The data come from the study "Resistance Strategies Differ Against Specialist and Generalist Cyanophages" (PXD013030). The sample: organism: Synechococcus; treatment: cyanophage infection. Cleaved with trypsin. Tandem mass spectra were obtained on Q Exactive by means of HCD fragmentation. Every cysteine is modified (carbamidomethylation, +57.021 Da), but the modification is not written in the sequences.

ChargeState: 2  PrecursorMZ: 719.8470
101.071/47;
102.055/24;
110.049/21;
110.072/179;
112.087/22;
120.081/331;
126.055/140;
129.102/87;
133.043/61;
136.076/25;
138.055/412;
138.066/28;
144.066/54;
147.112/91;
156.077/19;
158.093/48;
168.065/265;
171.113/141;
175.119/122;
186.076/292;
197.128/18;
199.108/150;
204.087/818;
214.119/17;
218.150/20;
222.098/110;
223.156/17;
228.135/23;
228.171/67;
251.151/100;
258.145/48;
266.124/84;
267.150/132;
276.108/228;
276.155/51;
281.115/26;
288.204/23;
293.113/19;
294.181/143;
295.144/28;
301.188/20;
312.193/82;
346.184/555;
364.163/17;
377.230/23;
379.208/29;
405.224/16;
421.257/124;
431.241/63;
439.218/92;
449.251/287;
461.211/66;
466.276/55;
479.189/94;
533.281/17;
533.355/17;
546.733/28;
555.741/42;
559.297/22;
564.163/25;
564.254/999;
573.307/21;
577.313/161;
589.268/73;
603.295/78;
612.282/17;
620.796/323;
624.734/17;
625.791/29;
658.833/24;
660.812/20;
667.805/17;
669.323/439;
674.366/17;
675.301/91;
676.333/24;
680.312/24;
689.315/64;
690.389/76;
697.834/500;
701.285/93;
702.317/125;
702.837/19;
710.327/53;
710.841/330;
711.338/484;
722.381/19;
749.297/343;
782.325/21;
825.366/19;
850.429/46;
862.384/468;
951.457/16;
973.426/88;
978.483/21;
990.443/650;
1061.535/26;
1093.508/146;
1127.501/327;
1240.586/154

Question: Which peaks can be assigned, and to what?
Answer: y1 175.119, y4 346.184, y5 461.211, y6 589.268, y7 749.297, y8 862.384, y9 990.443, y10 1127.501, y10^2 564.254, y11 1240.586, y11^2 620.796, y12^2 669.323, b2 199.108, b3 312.193, b4 449.251, b5 577.313, b6 690.389, b7 850.429, b8 978.483, b9 1093.508, y1-NH3 158.093, y10-NH3^2 555.741, y11-NH3^2 612.282, y12-NH3^2 660.812, b3-H2O 294.181, b4-H2O 431.241, b5-H2O 559.297, a2 171.113, a4 421.257, parent-H2O^2 710.841, parent-NH3^2 711.338, LH-CO internal 223.156, LH internal 251.151, HQ internal 266.124, LHQ internal 379.208, immonium Q 101.071, immonium H 110.072, immonium R-NH3 112.087, immonium C(cam) 133.043

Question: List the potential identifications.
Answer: TPLHQLCQDGGGR
How sure: 99%

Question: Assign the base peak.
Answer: Identity of m/z 564.254: y10^2 - the last 10 residues (HQLCQDGGGR), charge 2+.

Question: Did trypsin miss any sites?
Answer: None present.

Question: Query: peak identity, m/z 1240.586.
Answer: Ion y11 is the peak at m/z 1240.586: the last 11 residues (LHQLCQDGGGR), charge 1+.